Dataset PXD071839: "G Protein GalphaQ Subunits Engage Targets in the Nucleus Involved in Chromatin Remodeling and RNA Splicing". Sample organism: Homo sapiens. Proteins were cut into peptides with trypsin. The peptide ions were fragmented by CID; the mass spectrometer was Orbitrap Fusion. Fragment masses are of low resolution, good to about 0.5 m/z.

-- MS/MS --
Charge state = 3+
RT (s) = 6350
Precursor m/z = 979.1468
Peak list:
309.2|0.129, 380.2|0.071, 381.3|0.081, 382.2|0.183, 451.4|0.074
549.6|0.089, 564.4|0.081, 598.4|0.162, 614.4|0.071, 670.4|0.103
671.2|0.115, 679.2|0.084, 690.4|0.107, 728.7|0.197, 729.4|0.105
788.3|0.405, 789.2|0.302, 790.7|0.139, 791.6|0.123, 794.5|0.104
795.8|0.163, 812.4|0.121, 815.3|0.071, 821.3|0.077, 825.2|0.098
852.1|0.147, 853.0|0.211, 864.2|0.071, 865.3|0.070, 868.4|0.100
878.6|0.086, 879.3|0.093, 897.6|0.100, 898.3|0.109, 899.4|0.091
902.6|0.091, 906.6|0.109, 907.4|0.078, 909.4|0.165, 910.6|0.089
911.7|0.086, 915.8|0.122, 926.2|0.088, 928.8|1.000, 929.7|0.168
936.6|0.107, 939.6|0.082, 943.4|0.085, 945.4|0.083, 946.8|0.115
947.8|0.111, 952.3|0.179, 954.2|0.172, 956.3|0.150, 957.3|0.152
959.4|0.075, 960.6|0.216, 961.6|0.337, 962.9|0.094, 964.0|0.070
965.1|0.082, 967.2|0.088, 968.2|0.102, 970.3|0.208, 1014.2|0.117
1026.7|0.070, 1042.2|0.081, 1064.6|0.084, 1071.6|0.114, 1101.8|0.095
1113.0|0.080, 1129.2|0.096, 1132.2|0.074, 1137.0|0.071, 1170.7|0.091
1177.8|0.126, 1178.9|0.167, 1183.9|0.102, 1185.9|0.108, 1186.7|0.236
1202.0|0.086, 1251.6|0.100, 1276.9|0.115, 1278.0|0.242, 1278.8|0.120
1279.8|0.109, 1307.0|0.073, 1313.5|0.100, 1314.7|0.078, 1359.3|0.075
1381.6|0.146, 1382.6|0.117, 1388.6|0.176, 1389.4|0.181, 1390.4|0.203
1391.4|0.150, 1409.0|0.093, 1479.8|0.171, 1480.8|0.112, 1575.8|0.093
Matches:
- [TMTpro]-QMDDDK[TMTpro]DGGIEVEESDEFIR: confident, 99%
Formula: C111[13C]14H197N27[15N]4O47S | Error: +4.6 ppm | Cleavages seen: 3 of 19 | Taxon: Homo sapiens | Neutral mass: 2934.419 Da
Peak assignments:
y13	1479.8
y15^2	1014.2
y16^2	1071.6
b4	794.5
b5	909.4
y4 or b2	564.4
y5 or b3	679.2
y17^2 or b15^2	1129.2
y18^2 or b16^2	1186.7
b5+i	910.6
y13+i	1480.8